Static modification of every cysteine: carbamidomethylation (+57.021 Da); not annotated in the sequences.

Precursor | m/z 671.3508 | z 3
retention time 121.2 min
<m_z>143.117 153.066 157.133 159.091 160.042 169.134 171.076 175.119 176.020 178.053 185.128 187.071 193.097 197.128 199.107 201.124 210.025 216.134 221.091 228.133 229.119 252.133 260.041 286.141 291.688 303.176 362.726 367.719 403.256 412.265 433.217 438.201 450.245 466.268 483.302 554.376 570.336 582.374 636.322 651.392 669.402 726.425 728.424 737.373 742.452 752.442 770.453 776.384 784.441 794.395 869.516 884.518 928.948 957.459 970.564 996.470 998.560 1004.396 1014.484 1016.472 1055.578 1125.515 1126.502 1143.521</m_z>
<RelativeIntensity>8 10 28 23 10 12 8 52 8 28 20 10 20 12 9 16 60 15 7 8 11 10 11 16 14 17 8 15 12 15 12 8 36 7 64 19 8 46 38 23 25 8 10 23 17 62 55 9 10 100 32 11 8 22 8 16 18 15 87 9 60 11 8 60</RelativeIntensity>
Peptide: RGVVAVSTVEGYGTWFQR (near certain)
Modified residues: none
Molecular formula: C91H138N26O26
Mass error: +1.5 ppm
Cleavages seen: 14 of 17
Protein match: Uncharacterized protein (LtaPh_1503300, A0A640KHI2)
Protein positions: 307-324
Taxon: Leishmania tarentolae
Peak identities: 159.091 imm. W, 175.119 y1, 187.071 int EG, 193.097 int GY-CO, 201.124 int TV, 221.091 int GY, 229.119 int VE, 286.141 int VEG, 291.688 b6^2+, 303.176 y2, 412.265 b4, 433.217 y3-NH3, 450.245 y3, 483.302 b5, 554.376 a6, 582.374 b6, 636.322 y4, 651.392 b7-H2O, 669.402 b7, 737.373 y5, 742.452 a8, 752.442 b8-H2O, 770.453 b8, 776.384 y6-H2O, 794.395 y6, 869.516 b9, 957.459 y7, 970.564 a10, 996.470 y8-H2O, 998.560 b10, 1014.484 y8, 1055.578 b11, 1125.515 y9-H2O, 1126.502 y9-NH3, 1143.521 y9

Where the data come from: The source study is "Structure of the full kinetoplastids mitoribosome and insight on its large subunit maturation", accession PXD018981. The study covers Leishmania tarentolae and Trypanosoma cruzi cruzi. The peptides result from digestion with trypsin. Instrument: Q Exactive, HCD.